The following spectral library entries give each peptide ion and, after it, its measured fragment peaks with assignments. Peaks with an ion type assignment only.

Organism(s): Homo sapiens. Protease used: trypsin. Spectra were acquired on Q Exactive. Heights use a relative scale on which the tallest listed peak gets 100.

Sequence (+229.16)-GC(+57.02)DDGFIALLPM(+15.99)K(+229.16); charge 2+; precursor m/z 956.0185
120.08 36 imm F
230.17 100 intact tag
287.19 10 b1
376.28 40 y1
459.31 9 y2-CH4SO
556.37 81 y3-CH4SO
562.25 29 b3
620.36 10 y3
669.45 13 y4-CH4SO
677.28 49 b4
734.30 26 b5
853.37 50 a6
881.37 59 b6
966.46 14 a7
994.45 34 b7
1065.49 52 b8
1178.58 23 b9
Match confidence: 85%
Other contenders: (+229.16)-GC(+57.02)DDGFIALLP(+15.99)MK(+229.16) (confidence 5%)

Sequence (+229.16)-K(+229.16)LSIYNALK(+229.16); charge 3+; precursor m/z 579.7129
136.08 21 imm Y
230.17 99 intact tag
376.28 51 y1
489.36 31 y2
559.43 25 a1
560.40 21 y3
587.43 32 b1
657.41 6 y4-NH3
672.52 24 a2
674.44 21 y4
700.51 25 b2
759.55 34 a3
769.53 10 b3-H2O
787.54 100 b3
837.50 17 y5
872.63 48 a4
900.63 31 b4
950.58 5 y6
1035.70 15 a5
1037.62 8 y7
1063.69 24 b5
1150.71 6 y8
1177.73 48 b6
1248.77 13 b7
Match confidence: 99%

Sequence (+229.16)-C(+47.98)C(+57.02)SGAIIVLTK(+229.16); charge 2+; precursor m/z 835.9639
227.18 7 internal II
230.17 99 intact tag
376.13 8 internal C(+57.02)SGA
376.28 61 y1
381.16 100 b1
477.32 70 y2
513.20 16 a2
541.20 45 b2
590.41 67 y3
600.23 29 a3
610.22 29 b3-H2O
628.23 21 b3
667.24 79 b4-H2O
685.25 44 b4
689.48 54 y4
728.29 9 a5
756.29 20 b5
802.56 50 y5
915.64 24 y6
986.68 9 y7
1043.70 13 y8
1130.73 9 y9
Match confidence: 90%

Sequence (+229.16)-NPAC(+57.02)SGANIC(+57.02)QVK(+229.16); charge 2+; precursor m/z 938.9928
230.17 100 intact tag
316.22 9 a1
344.21 16 b1
376.28 28 y1
475.34 3 y2
512.30 4 b3
603.40 10 y3
763.43 6 y4
1001.47 4 b8
Match confidence: 99%

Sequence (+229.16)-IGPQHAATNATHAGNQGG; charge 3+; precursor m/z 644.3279
101.07 3 imm Q
110.07 100 imm H
181.11 4 internal HA-CO
209.10 11 internal HA
230.17 21 intact tag
239.11 5 internal TH
243.11 6 y3-H2O
310.15 3 internal ATH
315.26 7 a1
343.25 12 b1
373.21 3 b5-NH3^2+
380.17 4 internal HAGN
400.28 31 b2
497.33 3 b3
597.39 27 a4
625.39 76 b4
640.28 4 y7
734.45 10 a5
762.45 25 b5
805.49 2 a6
833.48 15 b6
904.52 8 b7
987.56 4 b8-H2O
1119.61 6 b9
1190.65 8 b10
1273.69 5 b11-H2O
Match confidence: 99%